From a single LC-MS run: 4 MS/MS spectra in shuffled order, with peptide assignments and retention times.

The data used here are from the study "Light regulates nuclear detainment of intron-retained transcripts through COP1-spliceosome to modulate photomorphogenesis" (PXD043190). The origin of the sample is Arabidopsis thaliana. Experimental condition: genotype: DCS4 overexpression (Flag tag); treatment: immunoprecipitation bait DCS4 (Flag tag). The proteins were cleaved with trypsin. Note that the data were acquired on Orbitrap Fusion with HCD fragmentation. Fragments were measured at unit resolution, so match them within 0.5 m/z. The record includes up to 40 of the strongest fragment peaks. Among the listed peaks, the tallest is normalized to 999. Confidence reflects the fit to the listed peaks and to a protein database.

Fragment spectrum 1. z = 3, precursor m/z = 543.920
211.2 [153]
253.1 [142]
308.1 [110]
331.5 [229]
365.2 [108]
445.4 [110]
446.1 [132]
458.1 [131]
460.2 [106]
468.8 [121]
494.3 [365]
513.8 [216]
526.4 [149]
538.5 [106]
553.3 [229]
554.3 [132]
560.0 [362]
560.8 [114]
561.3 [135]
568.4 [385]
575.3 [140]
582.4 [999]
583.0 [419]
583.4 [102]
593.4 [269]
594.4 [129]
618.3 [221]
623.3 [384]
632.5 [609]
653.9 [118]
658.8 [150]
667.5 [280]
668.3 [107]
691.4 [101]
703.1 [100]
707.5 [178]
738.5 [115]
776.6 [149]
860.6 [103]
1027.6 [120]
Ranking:
* LDHQVNFGDHVAMF, secure
Annotation: 211.2 = b2-H2O, 494.3 = b4, 513.8 = b9++, 560.0 = y10-H2O++, 582.4 = b10++, 593.4 = b5, 594.4 = b5 isotope, 667.5 = b12++, 707.5 = b6, 776.6 = y7
Retention time: 52.4 min

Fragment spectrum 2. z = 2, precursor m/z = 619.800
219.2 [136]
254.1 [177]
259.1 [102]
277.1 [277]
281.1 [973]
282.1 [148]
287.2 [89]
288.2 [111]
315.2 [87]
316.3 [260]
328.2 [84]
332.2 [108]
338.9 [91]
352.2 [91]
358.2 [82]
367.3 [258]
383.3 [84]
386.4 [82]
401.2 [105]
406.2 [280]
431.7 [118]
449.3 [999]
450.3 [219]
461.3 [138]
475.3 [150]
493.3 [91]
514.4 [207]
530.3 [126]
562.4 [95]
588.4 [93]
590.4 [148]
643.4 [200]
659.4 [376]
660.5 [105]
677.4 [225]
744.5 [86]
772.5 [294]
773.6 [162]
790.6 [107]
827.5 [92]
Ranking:
* ALFEESIPAFD, secure
Annotation: 281.1 = y2, 332.2 = b3, 352.2 = y3, 449.3 = y4, 450.3 = y4 isotope, 461.3 = b4, 562.4 = y5, 590.4 = b5, 659.4 = b6-H2O, 660.5 = b6-H2O isotope, 677.4 = b6, 772.5 = b7-H2O, 773.6 = b7-H2O isotope, 790.6 = b7
Retention time: 69.7 min

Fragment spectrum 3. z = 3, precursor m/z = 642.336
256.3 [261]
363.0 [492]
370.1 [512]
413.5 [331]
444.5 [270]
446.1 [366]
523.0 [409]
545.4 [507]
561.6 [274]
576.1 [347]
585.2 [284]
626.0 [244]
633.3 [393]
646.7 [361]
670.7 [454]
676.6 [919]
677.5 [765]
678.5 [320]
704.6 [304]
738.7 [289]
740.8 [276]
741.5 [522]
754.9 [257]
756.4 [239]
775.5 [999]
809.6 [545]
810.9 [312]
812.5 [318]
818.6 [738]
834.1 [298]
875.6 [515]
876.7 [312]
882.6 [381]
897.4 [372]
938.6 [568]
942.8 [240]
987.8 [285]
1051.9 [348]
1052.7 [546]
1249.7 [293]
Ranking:
* KVGPEGGLAELVVDEAEGR, secure
Annotation: 256.3 = b5++, 370.1 = b8++, 561.6 = y5, 576.1 = b12++, 676.6 = y6, 738.7 = b8 or b15-H2O++, 775.5 = y7, 809.6 = b9, 938.6 = b10, 987.8 = y9, 1051.9 = b11, 1249.7 = b13
Retention time: 59.7 min

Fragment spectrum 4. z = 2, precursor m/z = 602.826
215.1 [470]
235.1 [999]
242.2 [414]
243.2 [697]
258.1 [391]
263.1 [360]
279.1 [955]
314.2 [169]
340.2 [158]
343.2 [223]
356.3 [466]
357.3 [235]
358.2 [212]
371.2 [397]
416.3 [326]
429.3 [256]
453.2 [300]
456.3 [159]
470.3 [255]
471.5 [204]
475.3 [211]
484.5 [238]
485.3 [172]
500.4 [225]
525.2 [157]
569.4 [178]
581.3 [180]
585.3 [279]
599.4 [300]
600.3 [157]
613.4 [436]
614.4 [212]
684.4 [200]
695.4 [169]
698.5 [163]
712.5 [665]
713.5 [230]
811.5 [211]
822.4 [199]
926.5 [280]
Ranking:
* LELQEVVDFL, secure
Annotation: 215.1 = a2, 243.2 = b2, 279.1 = y2, 356.3 = b3, 456.3 = a4, 475.3 = y4-H2O, 484.5 = b4, 613.4 = b5, 614.4 = b5 isotope, 695.4 = b6-NH3, 712.5 = b6, 713.5 = b6 isotope, 811.5 = b7, 926.5 = b8
Retention time: 83.4 min